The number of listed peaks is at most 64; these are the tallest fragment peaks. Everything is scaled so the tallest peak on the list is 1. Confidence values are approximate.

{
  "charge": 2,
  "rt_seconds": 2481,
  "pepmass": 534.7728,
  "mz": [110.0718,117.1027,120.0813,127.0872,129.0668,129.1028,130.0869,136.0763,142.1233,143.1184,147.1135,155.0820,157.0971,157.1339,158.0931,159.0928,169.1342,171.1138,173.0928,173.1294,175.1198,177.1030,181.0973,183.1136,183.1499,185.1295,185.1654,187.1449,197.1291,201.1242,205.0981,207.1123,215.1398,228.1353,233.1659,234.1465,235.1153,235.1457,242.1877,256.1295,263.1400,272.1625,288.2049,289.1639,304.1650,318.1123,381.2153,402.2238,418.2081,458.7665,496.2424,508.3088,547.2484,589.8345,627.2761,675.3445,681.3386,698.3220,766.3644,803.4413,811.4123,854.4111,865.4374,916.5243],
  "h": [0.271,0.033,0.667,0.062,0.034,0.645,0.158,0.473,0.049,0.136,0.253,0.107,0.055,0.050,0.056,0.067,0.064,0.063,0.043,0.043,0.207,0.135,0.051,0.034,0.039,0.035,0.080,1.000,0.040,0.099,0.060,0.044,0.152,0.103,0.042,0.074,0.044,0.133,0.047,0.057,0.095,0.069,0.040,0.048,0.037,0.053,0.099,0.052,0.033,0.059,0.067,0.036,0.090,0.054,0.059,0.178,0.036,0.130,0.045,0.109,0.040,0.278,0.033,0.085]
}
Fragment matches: 147.1135 [y1 +K], 234.1465 [y2 +S], 381.2153 [y3 +F], 496.2424 [y4 +D], 698.3220 [y6 +AM], 854.4111 [y8 +GV], 215.1398 [b2 +TI], 272.1625 [b3 +G], 129.1028 [y1-H2O], 130.0869 [y1-NH3], 197.1291 [b2-H2O], 187.1449 [a2], 228.1353 [GVA internal], 318.1123 [AMD internal], 120.0813 [immonium F]
Proposed sequence: TIGVAMDFSK
Probability correct: 99%
Molecular formula: C47H77N11O15S
Calculated mass: 1067.5321 Da
Precursor error: -1.0 ppm
Intensity explained: 50%
Bond coverage: 7 of 9
Order taken from the database: T1-I2, A5-M6

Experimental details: Protease: trypsin. Ion dissociation was performed by HCD.